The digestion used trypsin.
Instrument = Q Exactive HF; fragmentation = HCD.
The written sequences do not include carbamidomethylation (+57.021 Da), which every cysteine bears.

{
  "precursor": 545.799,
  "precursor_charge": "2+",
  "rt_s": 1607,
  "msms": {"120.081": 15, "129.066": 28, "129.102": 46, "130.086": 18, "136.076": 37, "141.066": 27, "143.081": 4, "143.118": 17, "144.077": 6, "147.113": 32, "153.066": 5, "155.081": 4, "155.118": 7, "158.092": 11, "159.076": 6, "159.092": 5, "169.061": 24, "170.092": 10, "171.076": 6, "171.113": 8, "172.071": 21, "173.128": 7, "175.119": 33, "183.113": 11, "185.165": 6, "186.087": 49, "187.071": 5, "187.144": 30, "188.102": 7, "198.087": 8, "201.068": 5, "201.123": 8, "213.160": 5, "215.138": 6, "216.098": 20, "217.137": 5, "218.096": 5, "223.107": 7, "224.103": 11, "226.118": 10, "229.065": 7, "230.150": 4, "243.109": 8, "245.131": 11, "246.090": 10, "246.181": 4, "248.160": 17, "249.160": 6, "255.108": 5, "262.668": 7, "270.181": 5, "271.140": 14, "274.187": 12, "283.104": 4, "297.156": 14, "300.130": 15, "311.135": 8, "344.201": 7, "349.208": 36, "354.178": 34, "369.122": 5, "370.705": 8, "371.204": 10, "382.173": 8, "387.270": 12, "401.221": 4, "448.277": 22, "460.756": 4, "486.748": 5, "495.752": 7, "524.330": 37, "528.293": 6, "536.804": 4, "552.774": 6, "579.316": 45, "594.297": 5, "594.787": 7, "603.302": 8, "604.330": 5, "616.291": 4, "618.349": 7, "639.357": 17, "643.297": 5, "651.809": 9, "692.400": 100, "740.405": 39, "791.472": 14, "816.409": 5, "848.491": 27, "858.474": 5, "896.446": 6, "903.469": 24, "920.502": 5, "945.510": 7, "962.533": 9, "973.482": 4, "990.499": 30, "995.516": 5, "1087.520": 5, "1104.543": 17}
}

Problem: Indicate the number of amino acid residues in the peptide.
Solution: It contains 11 residues.

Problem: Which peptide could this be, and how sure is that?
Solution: {"GANGVIMVTTK": "99%"}

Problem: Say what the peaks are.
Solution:
692.400	y6
129.102	y1-H2O
579.316	y5
349.208	y3
147.113	y1
129.066	b2
848.491	y8
448.277	y4
130.086	y1-NH3
248.160	y2
300.130	b4
271.140	int(NGV)
791.472	y7
962.533	y9
243.109	b3
382.173	b5-NH3
344.201	int(VIM)
945.510	y9-NH3
270.181	int(GVI)
401.221	int(GVIM)
283.104	b4-NH3
230.150	y2-H2O

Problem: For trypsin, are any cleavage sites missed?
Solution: No missed sites.

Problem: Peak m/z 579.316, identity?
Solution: It is y5 at m/z 579.316: the last 5 residues (MVTTK), charge 1+.

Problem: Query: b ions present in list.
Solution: b2, b3 and b4.

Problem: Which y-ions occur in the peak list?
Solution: y1, y2, y3, y4, y5, y6, y7, y8 and y9.